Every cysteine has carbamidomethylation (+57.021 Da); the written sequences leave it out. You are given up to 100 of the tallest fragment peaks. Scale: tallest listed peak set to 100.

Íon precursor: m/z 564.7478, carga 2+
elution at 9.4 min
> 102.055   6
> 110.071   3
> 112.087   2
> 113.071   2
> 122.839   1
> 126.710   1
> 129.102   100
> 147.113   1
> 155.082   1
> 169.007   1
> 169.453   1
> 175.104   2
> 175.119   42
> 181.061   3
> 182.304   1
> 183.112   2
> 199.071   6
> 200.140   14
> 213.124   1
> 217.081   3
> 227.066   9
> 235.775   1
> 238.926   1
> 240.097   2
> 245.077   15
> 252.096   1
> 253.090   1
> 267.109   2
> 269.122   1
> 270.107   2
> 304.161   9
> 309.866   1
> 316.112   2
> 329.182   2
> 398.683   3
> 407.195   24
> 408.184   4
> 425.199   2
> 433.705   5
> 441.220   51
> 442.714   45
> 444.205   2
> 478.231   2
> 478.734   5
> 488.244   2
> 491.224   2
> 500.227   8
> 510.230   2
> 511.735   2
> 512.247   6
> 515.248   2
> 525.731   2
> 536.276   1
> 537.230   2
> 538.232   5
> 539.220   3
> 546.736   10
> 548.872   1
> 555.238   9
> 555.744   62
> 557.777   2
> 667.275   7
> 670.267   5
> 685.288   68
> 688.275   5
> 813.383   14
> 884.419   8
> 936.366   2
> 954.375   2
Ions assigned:
a1 102.055
immonium H 110.071
immonium R-NH3 112.087
y1 175.119
int AK 200.140
a2 217.081
b2-H2O 227.066
b2 245.077
int DH 253.090
int HE 267.109
y2 304.161
b3 316.112
int AKE 329.182
y6-NH3++ 398.683
y6++ 407.195
y7-H2O++ 433.705
y3 441.220
y7++ 442.714
b4 444.205
y8-H2O++ 491.224
y8++ 500.227
int KEDH 510.230
y4-H2O 538.232
y4-NH3 539.220
b5-H2O 555.238
parent-H2O++ 555.744
y5-H2O 667.275
b6-H2O 670.267
y5 685.288
b6 688.275
y6 813.383
y7 884.419
b8-H2O 936.366
b8 954.375
First choice: EDAKEDHER (prob. 99%)
Modifications: none; Formula: C44H69N15O20; Cleavages seen: 7 of 8; Taxon: Homo sapiens; Order not fixed by the main ion series: E5-D6

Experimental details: The sample was sourced from Homo sapiens. Sample conditions: run type: fraction series; strain: HCCLM3; material: cells; health: hepatocellular carcinoma; method: Q Exactive, data-dependent LC-MS/MS. The experiment used HCD for fragmentation.